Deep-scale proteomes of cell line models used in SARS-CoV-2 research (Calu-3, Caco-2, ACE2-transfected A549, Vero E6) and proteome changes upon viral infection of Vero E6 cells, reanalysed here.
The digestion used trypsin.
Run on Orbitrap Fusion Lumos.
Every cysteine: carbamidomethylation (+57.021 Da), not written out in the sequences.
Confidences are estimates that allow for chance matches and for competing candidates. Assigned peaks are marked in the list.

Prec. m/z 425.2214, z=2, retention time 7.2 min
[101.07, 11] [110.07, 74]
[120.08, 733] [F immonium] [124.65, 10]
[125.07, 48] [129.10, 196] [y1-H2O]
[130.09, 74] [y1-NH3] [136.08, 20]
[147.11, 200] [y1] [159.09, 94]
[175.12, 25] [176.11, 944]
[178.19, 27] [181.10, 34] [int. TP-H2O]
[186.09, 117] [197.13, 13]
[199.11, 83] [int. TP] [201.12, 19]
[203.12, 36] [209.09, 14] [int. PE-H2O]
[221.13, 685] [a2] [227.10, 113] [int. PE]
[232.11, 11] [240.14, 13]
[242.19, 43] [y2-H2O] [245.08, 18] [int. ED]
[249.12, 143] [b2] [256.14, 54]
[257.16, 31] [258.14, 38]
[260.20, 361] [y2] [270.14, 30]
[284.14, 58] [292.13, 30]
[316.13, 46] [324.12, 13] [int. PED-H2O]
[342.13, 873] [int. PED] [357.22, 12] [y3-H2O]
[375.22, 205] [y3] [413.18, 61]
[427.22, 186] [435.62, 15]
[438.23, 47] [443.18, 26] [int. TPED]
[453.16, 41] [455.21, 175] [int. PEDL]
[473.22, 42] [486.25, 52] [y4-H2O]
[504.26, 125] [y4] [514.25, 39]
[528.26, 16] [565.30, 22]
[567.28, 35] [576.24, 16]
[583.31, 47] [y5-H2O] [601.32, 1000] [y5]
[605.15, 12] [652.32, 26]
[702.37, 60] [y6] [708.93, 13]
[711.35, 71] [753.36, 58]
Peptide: FTPEDLK, 99%
Calculated mass: 848.4280 Da
Precursor error: +0.3 ppm
Explained intensity: 68%
Cleavages seen: 6 of 6
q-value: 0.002
Measured neutral mass: 848.428 Da
Residues whose order the peaks leave open: none